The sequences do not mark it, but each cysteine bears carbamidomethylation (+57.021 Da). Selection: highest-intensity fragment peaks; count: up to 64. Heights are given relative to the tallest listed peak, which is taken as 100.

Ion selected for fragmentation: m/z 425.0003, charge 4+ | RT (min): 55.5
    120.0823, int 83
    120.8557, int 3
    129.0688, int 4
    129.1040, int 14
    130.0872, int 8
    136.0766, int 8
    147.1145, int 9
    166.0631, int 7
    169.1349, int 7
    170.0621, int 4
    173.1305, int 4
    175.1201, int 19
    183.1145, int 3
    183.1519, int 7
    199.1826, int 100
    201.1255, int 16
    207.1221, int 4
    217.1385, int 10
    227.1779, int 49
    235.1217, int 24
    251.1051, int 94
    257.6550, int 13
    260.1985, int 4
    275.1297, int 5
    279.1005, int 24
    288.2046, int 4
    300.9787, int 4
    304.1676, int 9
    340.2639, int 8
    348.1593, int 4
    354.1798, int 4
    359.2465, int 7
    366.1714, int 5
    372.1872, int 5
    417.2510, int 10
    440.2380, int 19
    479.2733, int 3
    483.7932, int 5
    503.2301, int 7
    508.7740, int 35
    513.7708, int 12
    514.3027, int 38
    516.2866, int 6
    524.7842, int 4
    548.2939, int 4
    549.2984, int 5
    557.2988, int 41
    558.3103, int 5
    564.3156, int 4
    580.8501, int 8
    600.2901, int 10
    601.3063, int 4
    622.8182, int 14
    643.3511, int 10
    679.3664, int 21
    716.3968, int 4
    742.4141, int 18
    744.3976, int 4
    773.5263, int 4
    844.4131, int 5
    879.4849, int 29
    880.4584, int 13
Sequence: LIILMPHHVEPLER (prob. 0.99)
Bonds covered: 12 of 13; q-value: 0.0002; Organism: Homo sapiens; Neutral mass: 1695.972 Da; Peptide ends: one end was not made by the enzyme; Order not shown by the fragments: none
Peak annotations:
ion	m/z
a2	199.1826
b2	227.1779
y9 2+	557.2988
y4	514.3027
y8 2+	508.7740
y7	879.4849
int(PH)	235.1217
y11 2+	679.3664
y7 2+	440.2380
y1	175.1201
y6	742.4141
y10 2+	622.8182
y4 2+	257.6550
y3	417.2510
y5	643.3511
y2	304.1676
b3	340.2639
int(HH)	275.1297
y9-H2O 2+	548.2939

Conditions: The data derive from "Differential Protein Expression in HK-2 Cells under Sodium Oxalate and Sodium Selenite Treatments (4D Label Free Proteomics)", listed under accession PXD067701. Organism(s): Homo sapiens. Recorded for this sample: strain: HK-2; material: cells. Protein cleavage by trypsin. The fragmentation method was HCD, and the measurements were made on Q Exactive.